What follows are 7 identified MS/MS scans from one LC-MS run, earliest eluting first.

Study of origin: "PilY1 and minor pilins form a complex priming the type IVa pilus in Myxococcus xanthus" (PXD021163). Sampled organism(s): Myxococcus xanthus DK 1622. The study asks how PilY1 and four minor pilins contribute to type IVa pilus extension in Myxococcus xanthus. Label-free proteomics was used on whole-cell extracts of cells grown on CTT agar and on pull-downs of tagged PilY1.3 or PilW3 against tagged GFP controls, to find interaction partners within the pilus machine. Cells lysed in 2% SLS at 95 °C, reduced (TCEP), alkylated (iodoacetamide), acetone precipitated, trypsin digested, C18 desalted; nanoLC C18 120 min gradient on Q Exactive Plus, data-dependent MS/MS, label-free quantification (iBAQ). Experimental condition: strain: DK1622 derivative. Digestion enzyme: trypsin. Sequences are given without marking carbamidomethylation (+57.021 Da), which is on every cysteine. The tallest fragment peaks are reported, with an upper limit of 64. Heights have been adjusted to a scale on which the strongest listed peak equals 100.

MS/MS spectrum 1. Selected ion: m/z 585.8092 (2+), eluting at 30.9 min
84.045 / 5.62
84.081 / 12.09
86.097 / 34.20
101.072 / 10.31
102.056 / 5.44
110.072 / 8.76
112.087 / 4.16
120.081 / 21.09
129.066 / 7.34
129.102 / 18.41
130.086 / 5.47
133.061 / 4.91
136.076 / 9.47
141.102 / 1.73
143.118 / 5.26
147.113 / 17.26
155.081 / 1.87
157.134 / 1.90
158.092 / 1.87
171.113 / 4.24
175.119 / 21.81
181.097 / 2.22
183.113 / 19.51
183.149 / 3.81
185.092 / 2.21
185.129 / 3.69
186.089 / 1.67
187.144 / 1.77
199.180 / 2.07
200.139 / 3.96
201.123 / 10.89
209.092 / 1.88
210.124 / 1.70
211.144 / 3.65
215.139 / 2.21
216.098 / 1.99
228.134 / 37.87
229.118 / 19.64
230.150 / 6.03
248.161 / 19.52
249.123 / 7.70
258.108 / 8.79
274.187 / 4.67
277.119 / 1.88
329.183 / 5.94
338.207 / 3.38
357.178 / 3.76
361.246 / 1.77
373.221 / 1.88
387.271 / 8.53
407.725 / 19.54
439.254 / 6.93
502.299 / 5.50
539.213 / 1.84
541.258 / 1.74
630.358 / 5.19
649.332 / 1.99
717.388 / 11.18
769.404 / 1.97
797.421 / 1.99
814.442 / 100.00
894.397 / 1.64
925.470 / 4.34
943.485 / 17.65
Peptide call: GAVEPSQDLVR
Est. probability: 0.99
PTMs: none
Calculated mass: 1169.6041 Da
Matched intensity: 64%
Cleavages seen: 9 of 10
Source protein: Acyl carrier protein (acp, Q1CXW9)
Residues: 16-26
Fragment annotation: 84.045 (Imm-E-H2O), 86.097 (Imm-L/I), 101.072 (a2), 102.056 (Imm-E), 112.087 (Imm-R-NH3), 129.066 (b2), 143.118 (int. AV-CO), 158.092 (y1-NH3), 171.113 (int. AV), 175.119 (y1), 185.092 (int. PS), 200.139 (a3), 201.123 (int. VE-CO), 210.124 (b3-H2O), 216.098 (int. SQ), 228.134 (b3), 229.118 (int. VE), 274.187 (y2), 329.183 (a4), 357.178 (b4), 387.271 (y3), 407.725 (y7^2), 502.299 (y4), 541.258 (b6), 630.358 (y5), 717.388 (y6), 797.421 (y7-NH3), 814.442 (y7), 925.470 (y8-H2O), 943.485 (y8)

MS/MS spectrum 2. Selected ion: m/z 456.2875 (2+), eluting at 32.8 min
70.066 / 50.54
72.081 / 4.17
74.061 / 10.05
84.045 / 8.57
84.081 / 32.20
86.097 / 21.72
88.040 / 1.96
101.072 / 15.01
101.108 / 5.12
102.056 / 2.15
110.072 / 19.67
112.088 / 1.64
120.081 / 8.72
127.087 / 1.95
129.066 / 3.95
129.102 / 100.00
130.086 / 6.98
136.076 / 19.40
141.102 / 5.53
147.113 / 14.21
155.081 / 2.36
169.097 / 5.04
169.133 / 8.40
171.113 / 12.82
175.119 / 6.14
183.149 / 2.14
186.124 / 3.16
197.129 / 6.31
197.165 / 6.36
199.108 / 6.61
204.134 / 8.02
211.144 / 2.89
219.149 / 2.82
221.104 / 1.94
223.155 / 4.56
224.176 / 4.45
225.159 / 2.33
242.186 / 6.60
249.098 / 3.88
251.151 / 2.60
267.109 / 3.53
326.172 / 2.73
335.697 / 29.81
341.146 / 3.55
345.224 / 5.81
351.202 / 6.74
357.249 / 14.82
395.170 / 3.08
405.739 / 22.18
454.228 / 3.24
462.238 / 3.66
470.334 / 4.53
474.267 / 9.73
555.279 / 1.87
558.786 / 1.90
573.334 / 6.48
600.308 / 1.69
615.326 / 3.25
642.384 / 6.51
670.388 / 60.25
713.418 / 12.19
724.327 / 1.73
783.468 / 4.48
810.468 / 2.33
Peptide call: KLPVELGR
Est. probability: 0.99
PTMs: none
Calculated mass: 910.5600 Da
Matched intensity: 41%
Cleavages seen: 6 of 7
Source protein: Peptidase M1 membrane alanine aminopeptidase domain-containing protein (MXAN_3159, Q1D7L1)
Residues: 991-998
Fragment annotation: 70.066 (Imm-P), 72.081 (Imm-V), 84.045 (Imm-E-H2O), 84.081 (Imm-K-NH3), 86.097 (Imm-L/I), 101.108 (a1), 102.056 (Imm-E), 112.088 (Imm-R-NH3), 175.119 (y1), 211.144 (b4-NH3^2), 224.176 (b2-H2O), 225.159 (b2-NH3), 242.186 (b2), 326.172 (int. PVE), 335.697 (y6^2), 345.224 (y3), 474.267 (y4), 573.334 (y5), 670.388 (y6), 783.468 (y7)
Probable second peptide in the scan: TPAGDIPLK/2 at m/z 456.26, with 147.113 (y1), 199.108 (b2), 357.249 (y3), 470.334 (y4), 555.279 (b6), 642.384 (y6), 713.418 (y7), 810.468 (y8)

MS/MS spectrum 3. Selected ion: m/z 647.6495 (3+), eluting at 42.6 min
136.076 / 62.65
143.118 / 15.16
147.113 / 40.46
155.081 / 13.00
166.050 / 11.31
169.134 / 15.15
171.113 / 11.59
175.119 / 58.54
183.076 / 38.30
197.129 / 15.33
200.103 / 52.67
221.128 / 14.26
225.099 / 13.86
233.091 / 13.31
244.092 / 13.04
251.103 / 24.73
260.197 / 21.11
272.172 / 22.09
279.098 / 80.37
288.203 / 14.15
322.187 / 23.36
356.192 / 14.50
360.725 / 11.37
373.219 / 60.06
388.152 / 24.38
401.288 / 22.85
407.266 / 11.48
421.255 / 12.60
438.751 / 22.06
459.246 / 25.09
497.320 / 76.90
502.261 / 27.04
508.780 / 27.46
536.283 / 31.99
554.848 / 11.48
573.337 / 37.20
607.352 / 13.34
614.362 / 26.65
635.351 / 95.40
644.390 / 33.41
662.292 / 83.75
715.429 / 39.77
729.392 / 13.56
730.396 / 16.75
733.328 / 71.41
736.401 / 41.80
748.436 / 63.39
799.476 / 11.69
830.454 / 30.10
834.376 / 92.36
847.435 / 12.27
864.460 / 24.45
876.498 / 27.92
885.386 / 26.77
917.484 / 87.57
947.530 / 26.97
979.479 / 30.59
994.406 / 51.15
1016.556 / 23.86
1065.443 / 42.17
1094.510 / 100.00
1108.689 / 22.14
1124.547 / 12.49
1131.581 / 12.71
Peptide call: LAHVDVLQACTACEPTR
Est. probability: 0.99
PTMs: only the fixed ones
Calculated mass: 1939.9244 Da
Matched intensity: 38%
Cleavages seen: 13 of 16
Source protein: Purine nucleoside phosphorylase (MXAN_2999, Q1D815)
Residues: 205-221
Fragment annotation: 175.119 (y1), 322.187 (b3), 356.192 (y3-NH3), 373.219 (y3), 421.255 (b4), 438.751 (b8^2), 502.261 (y4), 536.283 (b5), 607.352 (a6), 635.351 (b6), 662.292 (y5), 733.328 (y6), 748.436 (b7), 834.376 (y7), 876.498 (b8), 947.530 (b9), 994.406 (y8), 1065.443 (y9)
Probable second peptide in the scan: YDVSDAFPKPR/2 at m/z 647.83, with 272.172 (y2), 279.098 (b2), 497.320 (y4), 644.390 (y5), 715.429 (y6), 830.454 (y7), 917.484 (y8), 1016.556 (y9), 1131.581 (y10)

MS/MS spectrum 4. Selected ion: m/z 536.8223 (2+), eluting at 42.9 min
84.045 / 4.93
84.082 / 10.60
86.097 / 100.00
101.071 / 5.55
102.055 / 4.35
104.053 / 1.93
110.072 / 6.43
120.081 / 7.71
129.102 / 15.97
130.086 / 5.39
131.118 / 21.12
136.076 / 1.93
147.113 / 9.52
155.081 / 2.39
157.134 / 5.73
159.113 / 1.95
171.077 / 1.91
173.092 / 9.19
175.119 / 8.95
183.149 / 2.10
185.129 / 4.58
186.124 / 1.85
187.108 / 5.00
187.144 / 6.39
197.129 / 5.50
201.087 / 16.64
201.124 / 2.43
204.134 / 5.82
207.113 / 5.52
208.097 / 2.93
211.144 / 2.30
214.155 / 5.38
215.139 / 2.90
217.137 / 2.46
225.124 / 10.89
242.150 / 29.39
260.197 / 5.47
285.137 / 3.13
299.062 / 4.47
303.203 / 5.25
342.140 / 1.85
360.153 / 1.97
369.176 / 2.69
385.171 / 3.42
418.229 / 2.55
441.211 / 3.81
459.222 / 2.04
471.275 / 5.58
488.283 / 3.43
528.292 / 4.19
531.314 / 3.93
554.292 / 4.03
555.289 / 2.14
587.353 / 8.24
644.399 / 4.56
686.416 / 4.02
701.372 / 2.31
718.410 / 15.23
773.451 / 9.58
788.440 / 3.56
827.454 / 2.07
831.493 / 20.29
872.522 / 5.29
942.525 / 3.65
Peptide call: IQIGSNTVLK
Est. probability: 0.90
PTMs: none
Calculated mass: 1071.6288 Da
Matched intensity: 53%
Cleavages seen: 4 of 9
Source protein: diguanylate cyclase (MXAN_5199, Q1D1X1)
Residues: 112-121
Fragment annotation: 84.045 (Imm-Q-NH3), 84.082 (Imm-K-NH3), 86.097 (Imm-L/I), 101.071 (Imm-Q), 129.102 (y1-H2O), 130.086 (y1-NH3), 147.113 (y1), 201.124 (int. TV), 214.155 (a2), 225.124 (b2-NH3), 242.150 (b2), 260.197 (y2), 360.153 (int. GSNT), 471.275 (y9-H2O^2), 718.410 (y7), 831.493 (y8), 942.525 (y9-NH3)

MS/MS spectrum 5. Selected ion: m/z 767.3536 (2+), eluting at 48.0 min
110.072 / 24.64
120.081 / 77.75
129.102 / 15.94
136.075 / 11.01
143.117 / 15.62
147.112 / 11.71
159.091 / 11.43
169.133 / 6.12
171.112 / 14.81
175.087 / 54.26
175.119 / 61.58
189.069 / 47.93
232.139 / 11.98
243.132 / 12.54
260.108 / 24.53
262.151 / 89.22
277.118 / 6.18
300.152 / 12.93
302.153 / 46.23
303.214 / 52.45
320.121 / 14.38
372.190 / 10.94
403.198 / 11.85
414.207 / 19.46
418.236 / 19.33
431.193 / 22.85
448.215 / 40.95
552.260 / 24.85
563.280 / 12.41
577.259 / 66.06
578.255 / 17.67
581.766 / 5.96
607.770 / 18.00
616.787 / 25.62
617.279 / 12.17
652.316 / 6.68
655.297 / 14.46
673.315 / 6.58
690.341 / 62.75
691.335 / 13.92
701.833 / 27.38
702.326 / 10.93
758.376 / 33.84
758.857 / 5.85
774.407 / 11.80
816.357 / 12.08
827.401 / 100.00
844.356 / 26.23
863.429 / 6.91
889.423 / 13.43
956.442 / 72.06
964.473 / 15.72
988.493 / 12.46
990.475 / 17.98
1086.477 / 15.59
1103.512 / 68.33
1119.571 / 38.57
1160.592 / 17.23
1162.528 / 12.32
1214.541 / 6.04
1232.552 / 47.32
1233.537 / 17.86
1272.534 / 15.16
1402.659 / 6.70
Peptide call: MGIEFEHIEGESR
Est. probability: 0.99
PTMs: none
Calculated mass: 1532.6929 Da
Matched intensity: 62%
Cleavages seen: 11 of 12
Source protein: Arginine--tRNA ligase (argS, Q1D785)
Residues: 248-260
Fragment annotation: 110.072 (Imm-H), 120.081 (Imm-F), 143.117 (int. GI-CO), 171.112 (int. GI), 175.119 (y1), 189.069 (b2), 243.132 (int. IE), 262.151 (y2), 277.118 (int. EF), 302.153 (b3), 403.198 (a4), 414.207 (y7^2), 431.193 (b4), 448.215 (y4), 552.260 (y9^2), 577.259 (y5), 607.770 (y10-H2O^2), 616.787 (y10^2), 673.315 (y11^2), 690.341 (y6), 701.833 (y12^2), 827.401 (y7), 956.442 (y8), 1103.512 (y9), 1214.541 (y10-H2O), 1232.552 (y10), 1402.659 (y12)

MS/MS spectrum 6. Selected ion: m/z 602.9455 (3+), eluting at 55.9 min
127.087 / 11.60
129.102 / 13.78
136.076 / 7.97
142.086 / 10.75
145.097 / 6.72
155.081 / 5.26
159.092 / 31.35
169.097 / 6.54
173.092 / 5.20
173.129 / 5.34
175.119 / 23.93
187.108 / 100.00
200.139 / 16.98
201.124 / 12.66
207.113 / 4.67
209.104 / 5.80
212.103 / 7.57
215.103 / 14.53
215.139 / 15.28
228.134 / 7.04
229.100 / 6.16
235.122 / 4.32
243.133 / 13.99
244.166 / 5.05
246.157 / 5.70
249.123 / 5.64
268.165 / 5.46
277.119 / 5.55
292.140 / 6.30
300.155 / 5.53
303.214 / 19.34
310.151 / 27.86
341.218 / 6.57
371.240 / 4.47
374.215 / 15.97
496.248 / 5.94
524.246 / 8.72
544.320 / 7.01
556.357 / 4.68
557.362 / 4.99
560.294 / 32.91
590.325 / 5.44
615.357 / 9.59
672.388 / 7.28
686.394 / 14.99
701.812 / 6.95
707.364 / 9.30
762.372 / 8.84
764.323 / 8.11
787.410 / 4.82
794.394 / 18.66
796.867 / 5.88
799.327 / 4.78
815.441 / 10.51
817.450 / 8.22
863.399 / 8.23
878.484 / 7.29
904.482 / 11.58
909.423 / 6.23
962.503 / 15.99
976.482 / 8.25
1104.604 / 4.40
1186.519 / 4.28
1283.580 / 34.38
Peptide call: DVTAHPNYDSFWQAR
Est. probability: 0.99
PTMs: none
Calculated mass: 1805.8121 Da
Matched intensity: 56%
Cleavages seen: 10 of 14
Source protein: Hydrolase, CocE/NonD family (MXAN_3810, Q1D5T1)
Residues: 277-291
Fragment annotation: 136.076 (Imm-Y), 145.097 (int. TA-CO), 155.081 (int. TA-H2O), 159.092 (Imm-W), 173.092 (int. TA), 173.129 (int. VT-CO), 175.119 (y1), 187.108 (a2), 201.124 (int. VT), 209.104 (int. AH), 212.103 (int. PN), 215.103 (b2), 246.157 (y2), 292.140 (int. TAH-H2O), 310.151 (int. TAH), 374.215 (y3), 496.248 (a5), 524.246 (b5), 560.294 (y4), 701.812 (y11-H2O^2), 707.364 (y5), 794.394 (y6), 796.867 (y13^2), 909.423 (y7), 1186.519 (y9), 1283.580 (y10)

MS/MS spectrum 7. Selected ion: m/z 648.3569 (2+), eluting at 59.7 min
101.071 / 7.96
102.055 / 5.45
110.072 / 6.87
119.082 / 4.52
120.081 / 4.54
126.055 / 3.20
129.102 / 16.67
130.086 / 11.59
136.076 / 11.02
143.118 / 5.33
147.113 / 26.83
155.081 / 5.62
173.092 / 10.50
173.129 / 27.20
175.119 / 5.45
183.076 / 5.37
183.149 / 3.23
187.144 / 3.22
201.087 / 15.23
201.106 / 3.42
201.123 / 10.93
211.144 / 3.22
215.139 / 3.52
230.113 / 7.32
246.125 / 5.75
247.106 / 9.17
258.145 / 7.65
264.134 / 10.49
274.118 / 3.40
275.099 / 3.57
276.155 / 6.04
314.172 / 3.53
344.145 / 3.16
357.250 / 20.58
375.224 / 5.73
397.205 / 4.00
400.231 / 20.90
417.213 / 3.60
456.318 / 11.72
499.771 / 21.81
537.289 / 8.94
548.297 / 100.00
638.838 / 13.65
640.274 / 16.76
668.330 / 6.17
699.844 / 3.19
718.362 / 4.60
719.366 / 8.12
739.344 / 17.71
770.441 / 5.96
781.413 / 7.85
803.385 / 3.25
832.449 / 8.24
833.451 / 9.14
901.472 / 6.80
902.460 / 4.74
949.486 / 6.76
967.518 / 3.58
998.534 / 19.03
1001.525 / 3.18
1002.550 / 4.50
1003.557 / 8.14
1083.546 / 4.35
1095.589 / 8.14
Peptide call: SLPPMAQDVPLK
Est. probability: 0.99
PTMs: none
Calculated mass: 1294.6955 Da
Matched intensity: 49%
Cleavages seen: 6 of 11
Source protein: Serine/threonine protein kinase (MXAN_4434, Q1D418)
Residues: 228-239
Fragment annotation: 101.071 (Imm-Q), 129.102 (y1-H2O), 130.086 (y1-NH3), 147.113 (y1), 173.129 (a2), 183.149 (int. LP-CO), 201.123 (b2), 211.144 (int. LP), 357.250 (y3), 456.318 (y4), 499.771 (y9^2), 548.297 (y10^2), 640.274 (int. PPMAQD), 770.441 (y7), 998.534 (y9), 1095.589 (y10)